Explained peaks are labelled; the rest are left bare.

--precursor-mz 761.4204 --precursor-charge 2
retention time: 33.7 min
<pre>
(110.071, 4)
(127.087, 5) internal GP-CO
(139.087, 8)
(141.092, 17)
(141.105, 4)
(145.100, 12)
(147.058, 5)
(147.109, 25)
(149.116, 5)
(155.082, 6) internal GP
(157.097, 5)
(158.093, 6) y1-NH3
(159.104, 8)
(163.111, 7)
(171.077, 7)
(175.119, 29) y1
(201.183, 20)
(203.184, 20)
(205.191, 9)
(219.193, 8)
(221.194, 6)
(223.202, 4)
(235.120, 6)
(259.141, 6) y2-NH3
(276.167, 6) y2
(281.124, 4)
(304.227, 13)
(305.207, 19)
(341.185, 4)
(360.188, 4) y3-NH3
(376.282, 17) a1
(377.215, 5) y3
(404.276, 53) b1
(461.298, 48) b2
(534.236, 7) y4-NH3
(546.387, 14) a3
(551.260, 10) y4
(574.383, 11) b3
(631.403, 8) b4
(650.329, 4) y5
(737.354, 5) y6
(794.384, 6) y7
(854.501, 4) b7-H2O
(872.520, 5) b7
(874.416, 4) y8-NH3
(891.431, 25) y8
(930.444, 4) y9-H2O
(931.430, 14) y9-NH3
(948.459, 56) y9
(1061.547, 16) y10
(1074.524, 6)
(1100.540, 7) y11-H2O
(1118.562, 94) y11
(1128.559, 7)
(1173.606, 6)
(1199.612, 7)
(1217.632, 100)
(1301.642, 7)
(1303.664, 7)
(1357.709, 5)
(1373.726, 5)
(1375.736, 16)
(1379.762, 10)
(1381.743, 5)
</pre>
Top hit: (+304.21)-VGIGPGSVC(+71.04)TTR, strong
Modifications: an iTRAQ 8-plex tag on the N-terminus and propionamide on C9
Molecular formula: C57[13C]7H112N19[15N]O20S
Calculated monoisotopic mass: 1520.8288 Da
Mass error: -1.7 ppm
Intensity explained: 55%
Bonds covered: 11 of 11
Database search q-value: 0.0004
Protein: GMP reductase (GMPR2, A0A452E631)
Residues: 178-189
Species: Capra hircus
Precursor neutral mass: 1520.826 Da

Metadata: In terms of species, the sample is from Capra hircus. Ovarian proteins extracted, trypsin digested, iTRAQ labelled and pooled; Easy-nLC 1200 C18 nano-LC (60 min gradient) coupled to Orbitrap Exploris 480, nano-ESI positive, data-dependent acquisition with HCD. The sample: strain: Anhui white goat; material: ovary; itraq mix: prepubertal and pubertal ovaries. Digest: trypsin.